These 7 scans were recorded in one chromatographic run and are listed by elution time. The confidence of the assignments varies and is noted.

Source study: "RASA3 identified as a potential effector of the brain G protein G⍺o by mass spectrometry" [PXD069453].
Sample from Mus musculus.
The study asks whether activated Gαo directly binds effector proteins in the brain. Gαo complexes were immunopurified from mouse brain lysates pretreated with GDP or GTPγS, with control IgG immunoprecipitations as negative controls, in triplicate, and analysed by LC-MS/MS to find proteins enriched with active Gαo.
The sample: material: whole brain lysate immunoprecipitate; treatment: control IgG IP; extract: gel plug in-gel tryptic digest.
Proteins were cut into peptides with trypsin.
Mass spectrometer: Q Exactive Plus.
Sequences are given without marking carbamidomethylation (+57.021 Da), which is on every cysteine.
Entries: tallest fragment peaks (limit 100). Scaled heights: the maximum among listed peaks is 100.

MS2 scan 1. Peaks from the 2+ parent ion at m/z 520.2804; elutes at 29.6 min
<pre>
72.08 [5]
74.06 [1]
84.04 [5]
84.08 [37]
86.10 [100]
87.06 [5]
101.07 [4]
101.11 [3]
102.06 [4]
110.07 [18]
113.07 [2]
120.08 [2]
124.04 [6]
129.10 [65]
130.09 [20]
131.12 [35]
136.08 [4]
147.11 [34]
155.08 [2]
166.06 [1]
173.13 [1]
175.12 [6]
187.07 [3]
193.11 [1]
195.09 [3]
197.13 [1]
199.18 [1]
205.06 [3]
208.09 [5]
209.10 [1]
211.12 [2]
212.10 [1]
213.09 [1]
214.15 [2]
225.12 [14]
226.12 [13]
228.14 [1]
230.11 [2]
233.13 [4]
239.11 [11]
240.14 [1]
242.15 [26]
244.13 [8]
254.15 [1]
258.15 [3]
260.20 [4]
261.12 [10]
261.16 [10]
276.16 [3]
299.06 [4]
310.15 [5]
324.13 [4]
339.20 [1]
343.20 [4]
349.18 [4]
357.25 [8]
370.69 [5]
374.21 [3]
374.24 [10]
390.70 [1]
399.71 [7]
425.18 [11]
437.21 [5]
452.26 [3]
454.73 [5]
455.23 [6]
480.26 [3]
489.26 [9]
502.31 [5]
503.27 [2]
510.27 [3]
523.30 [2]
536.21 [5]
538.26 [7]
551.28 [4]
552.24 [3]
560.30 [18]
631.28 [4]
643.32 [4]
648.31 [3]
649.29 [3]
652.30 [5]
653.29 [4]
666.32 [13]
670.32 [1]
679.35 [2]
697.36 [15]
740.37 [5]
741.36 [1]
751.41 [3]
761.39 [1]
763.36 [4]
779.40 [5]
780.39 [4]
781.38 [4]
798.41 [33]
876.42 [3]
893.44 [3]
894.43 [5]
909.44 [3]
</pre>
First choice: LQTHADLNK
Confidence: very strong, 99%
Mods: none
Chemical formula: C44H74N14O15
Backbone bonds with an ion: 7 of 8
Measured neutral mass: 1038.546 Da
Order taken from the database: L1-Q2
Ion assignments: immonium L/I (86.10); y1-H2O+ (129.10); immonium K-NH3 (84.08); y1+ (147.11); y7+ (798.41); b2+ (242.15); y1-NH3+ (130.09); immonium H (110.07); y5+ (560.30); y6+ (697.36); b2-NH3+ (225.12); b6+ (666.32); internal TH (239.11); internal THAD (425.18); y2+ (261.16); y3+ (374.24); y4+ (489.26); y2-NH3+ (244.13); y7++ (399.71); y8-NH3++ (455.23); y8-H2O++ (454.73); internal THA (310.15); b7+ (779.40); immonium N (87.06); internal HADL (437.21); immonium Q-NH3 (84.04); y7-NH3+ (781.38); b3+ (343.20); internal HAD (324.13); immonium Q (101.07); y6++ (349.18); b6-NH3+ (649.29); b4+ (480.26); y8-NH3+ (909.44); b8+ (893.44); a4+ (452.26); immonium K (101.11); a7+ (751.41); b8-NH3+ (876.42); internal AD (187.07); b6-H2O+ (648.31); a2+ (214.15); y6-H2O+ (679.35); internal TH-CO (211.12); internal QT (230.11); internal HA (209.10); internal QT-H2O (212.10); internal LN (228.14); b7-H2O+ (761.39); immonium T (74.06); y7-H2O++ (390.70)

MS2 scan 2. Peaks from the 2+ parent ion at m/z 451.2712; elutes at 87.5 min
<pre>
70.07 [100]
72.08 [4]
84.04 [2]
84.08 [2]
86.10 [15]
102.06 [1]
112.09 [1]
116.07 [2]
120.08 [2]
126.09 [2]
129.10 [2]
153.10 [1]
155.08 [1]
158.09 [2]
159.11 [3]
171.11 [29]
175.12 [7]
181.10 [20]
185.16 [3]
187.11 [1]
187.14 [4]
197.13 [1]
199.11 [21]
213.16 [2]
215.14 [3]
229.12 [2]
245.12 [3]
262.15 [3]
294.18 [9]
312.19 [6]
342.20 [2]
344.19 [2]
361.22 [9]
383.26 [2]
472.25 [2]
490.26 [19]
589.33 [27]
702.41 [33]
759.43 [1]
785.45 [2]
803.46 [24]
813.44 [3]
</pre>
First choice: SVIDIINK
Confidence: weak, 40%
Lower-ranked matches: KTNAGVRR (very weak, 15%); something else (weak, 45%)
Measured neutral mass: 900.528 Da
Ion assignments for the leading candidate: immonium L/I (86.10); immonium V (72.08); a2+ (159.11); immonium K-NH3 (84.08); y1-H2O+ (129.10); b2+ (187.11)

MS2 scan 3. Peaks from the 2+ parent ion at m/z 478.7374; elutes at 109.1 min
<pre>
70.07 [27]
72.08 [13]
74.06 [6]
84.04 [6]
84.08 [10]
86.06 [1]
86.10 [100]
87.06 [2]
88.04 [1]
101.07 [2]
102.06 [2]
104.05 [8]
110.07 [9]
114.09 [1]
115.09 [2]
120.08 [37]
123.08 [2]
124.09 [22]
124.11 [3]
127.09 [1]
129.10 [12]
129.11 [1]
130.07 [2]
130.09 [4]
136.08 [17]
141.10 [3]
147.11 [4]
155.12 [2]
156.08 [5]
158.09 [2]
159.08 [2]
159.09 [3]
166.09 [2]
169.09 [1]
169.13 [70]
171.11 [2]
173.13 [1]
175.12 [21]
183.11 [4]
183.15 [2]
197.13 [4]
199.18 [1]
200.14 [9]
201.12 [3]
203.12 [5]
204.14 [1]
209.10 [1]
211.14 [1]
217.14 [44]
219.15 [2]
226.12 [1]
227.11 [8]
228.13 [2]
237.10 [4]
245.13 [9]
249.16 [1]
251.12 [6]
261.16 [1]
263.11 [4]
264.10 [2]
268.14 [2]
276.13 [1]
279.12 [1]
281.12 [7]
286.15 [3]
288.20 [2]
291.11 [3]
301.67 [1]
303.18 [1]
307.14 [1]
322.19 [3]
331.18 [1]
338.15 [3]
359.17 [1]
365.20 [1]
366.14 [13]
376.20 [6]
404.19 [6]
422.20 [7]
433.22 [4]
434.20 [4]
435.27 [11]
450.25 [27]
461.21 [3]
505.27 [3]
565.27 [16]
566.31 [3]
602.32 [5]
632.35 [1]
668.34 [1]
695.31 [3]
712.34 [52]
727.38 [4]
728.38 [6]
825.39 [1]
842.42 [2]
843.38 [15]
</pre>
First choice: LMFDFQR
Confidence: very strong, 99%
Mods: none
Chemical formula: C44H65N11O11S
Backbone bonds with an ion: 6 of 6
Measured neutral mass: 955.460 Da
Order taken from the database: none
Ion assignments: immonium L/I (86.10); y5+ (712.34); a2+ (217.14); immonium F (120.08); y3+ (450.25); y1+ (175.12); y4+ (565.27); y6+ (843.38); b2+ (245.13); immonium M (104.05); immonium Q-NH3 (84.04); internal MF-CO (251.12); y3-NH3+ (433.22); y2-NH3+ (286.15); y5-NH3+ (695.31); immonium Q (101.07); y1-NH3+ (158.09); y2+ (303.18); immonium D (88.04); internal FQ (276.13); internal MF (279.12)

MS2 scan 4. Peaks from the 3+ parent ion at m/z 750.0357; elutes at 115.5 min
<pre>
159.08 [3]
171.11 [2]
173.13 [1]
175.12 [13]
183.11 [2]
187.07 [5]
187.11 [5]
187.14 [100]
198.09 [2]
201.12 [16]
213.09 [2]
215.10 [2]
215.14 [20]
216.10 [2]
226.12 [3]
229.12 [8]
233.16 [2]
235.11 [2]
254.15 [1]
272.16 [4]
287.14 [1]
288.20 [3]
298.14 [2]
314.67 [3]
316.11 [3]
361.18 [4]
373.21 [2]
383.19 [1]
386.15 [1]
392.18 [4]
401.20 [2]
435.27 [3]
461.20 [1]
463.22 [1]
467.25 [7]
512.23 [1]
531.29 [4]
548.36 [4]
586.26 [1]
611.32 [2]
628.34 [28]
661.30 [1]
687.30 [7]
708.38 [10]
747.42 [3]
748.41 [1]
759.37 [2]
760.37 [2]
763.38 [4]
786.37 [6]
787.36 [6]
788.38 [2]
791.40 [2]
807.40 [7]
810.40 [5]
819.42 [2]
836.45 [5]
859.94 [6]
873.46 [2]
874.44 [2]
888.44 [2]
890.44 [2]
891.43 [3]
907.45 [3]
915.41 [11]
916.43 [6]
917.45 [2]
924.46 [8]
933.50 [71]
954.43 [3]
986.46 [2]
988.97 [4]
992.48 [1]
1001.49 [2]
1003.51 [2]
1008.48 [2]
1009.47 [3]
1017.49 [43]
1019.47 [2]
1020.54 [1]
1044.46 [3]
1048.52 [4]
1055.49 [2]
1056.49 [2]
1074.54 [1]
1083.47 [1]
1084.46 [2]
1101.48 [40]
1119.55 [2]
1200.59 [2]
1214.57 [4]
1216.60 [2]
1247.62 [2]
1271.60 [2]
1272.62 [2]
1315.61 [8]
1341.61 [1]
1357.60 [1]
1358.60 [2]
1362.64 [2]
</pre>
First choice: TLGEEVTRDQADPQCLFLR
Confidence: very strong, 99%
Mods: only the fixed ones
Chemical formula: C95H154N28O33S
Backbone bonds with an ion: 16 of 18
Measured neutral mass: 2247.085 Da
Order taken from the database: T1-L2, T7-R8
Ion assignments: a2+ (187.14); y7+ (933.50); y17++ (1017.49); b2+ (215.14); internal VT (201.12); y1+ (175.12); y5+ (708.38); internal EV (229.12); y15++ (924.46); b12+ (1315.61); y7++ (467.25); y14++ (859.94); y13++ (810.40); y6+ (836.45); internal GE (187.07); b3+ (272.16); y8+ (1048.52); y16++ (988.97); y4+ (548.36); internal GEE (316.11); y3+ (435.27); y2+ (288.20); internal PQ (226.12); internal GE-CO (159.08); internal LG (171.11); y11+ (1362.64); b11+ (1200.59); y17-H2O++ (1008.48); y10+ (1247.62); internal DP (213.09); b4+ (401.20); b9+ (1001.49); y6-NH3+ (819.42); internal VT-H2O (183.11); a4+ (373.21); y9+ (1119.55); b5-H2O+ (512.23); b3-H2O+ (254.15); internal VT-CO (173.13); b4-H2O+ (383.19)

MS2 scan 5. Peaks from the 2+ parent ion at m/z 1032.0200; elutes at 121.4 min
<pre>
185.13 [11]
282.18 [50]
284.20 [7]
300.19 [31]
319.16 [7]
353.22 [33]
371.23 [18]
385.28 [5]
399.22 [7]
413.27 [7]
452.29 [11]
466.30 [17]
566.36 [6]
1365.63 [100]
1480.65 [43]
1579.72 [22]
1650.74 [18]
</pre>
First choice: LSVLAVDPSSCTSGGSLLGDK
Confidence: strong, 90%
Mods: only the fixed ones
Chemical formula: C86H147N23O33S
Backbone bonds with an ion: 6 of 20
Measured neutral mass: 2062.025 Da
Order taken from the database: L1-V3, P8-L18, G19-K21
Ion assignments: y14+ (1365.63); b3-H2O+ (282.18); y15+ (1480.65); b3+ (300.19); y16+ (1579.72); internal SVLA (371.23); y17+ (1650.74); b5-H2O+ (466.30); internal LA (185.13); y3+ (319.16); b4+ (413.27); internal VLA (284.20); internal LAVD (399.22); a4+ (385.28)

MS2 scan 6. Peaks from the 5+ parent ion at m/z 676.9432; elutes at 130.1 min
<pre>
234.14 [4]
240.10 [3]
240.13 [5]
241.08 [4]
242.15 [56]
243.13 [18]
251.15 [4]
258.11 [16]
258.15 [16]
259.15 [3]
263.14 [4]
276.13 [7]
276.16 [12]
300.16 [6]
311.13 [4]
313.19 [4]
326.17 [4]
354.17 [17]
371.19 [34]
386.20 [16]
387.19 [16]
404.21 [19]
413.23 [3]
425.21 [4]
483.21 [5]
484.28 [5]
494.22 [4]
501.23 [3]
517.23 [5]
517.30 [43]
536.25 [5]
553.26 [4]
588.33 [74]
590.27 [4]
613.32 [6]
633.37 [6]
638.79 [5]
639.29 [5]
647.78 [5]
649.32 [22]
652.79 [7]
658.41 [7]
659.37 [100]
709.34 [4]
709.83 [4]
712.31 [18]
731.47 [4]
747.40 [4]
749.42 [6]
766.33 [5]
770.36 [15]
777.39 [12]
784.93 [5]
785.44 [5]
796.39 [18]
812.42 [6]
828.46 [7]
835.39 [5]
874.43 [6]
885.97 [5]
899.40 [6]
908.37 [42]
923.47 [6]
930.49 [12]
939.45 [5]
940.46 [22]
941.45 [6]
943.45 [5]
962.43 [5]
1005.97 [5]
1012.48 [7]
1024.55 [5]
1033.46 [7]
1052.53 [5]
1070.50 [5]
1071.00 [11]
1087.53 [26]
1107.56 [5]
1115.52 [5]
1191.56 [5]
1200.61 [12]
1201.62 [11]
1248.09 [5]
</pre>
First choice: IQELEAQMGVMREELGHKELEGDVAALQEK
Confidence: strong, 90%
Mods: none
Chemical formula: C143H238N40O50S2
Backbone bonds with an ion: 12 of 29
Measured neutral mass: 3379.680 Da
Order taken from the database: I1-Q2, A6-Q7, G9-E21, G22-V24, E29-K30
Ion assignments: y6+ (659.37); y5+ (588.33); b2+ (242.15); y4+ (517.30); b3+ (371.19); y3+ (404.21); internal EL (243.13); b3-NH3+ (354.17); y3-H2O+ (386.20); y2-H2O+ (258.15); y3-NH3+ (387.19); internal QE (258.11); y9+ (930.49); y2+ (276.16); b7+ (812.42); internal ELG (300.16); b5+ (613.32); y25+++ (923.47); b8+ (943.45); b4+ (484.28); internal ALQ (313.19); internal QE-H2O (240.10); y4++ (259.15)

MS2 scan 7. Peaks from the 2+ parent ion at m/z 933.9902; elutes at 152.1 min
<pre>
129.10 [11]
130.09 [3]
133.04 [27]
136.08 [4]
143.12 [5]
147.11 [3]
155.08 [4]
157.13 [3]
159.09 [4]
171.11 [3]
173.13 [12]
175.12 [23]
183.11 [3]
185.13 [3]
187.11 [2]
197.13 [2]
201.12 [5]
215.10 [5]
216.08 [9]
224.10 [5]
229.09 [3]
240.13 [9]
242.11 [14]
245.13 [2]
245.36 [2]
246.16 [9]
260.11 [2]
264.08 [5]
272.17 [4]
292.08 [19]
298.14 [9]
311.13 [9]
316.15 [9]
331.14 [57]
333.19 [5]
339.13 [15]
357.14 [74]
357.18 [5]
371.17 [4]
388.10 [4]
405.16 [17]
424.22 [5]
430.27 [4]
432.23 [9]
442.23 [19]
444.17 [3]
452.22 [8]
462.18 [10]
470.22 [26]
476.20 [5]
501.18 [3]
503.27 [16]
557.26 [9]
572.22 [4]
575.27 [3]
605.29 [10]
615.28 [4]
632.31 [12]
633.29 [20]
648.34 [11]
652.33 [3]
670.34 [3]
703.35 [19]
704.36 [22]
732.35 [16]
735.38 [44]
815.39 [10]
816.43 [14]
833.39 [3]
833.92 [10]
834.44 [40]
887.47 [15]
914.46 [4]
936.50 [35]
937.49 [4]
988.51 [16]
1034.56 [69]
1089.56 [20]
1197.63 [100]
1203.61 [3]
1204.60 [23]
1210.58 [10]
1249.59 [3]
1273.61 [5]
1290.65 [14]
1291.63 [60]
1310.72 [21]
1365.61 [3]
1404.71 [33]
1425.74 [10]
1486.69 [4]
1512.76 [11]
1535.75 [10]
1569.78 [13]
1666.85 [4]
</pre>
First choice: LSPGSDIYVTVSSMALAR
Confidence: strong, 90%
Mods: none
Chemical formula: C81H135N21O27S
Backbone bonds with an ion: 13 of 17
Measured neutral mass: 1865.966 Da
Order taken from the database: L1-S2, V9-T10, S13-M14, A15-L16
Ion assignments: y11+ (1197.63); internal PGSD (357.14); y10+ (1034.56); y7+ (735.38); y8+ (834.44); internal PGSDI (470.22); y1+ (175.12); y13-H2O++ (704.36); y12+ (1310.72); internal PGSDIY (633.29); b5+ (442.23); internal SPG (242.11); y8-H2O+ (816.43); y15+ (1569.78); a2+ (173.13); y6+ (648.34); y14+ (1512.76); y13+ (1425.74); y16++ (833.92); b8-H2O+ (815.39); y2+ (246.16); b6+ (557.26); internal SDI-H2O (298.14); internal SDI (316.15); b5-H2O+ (424.22); internal SPG-H2O (224.10); b2+ (201.12); immonium Y (136.08); b9-H2O+ (914.46); y16+ (1666.85); y4+ (430.27); b8+ (833.39); b7+ (670.34); b7-H2O+ (652.33); b2-H2O+ (183.11)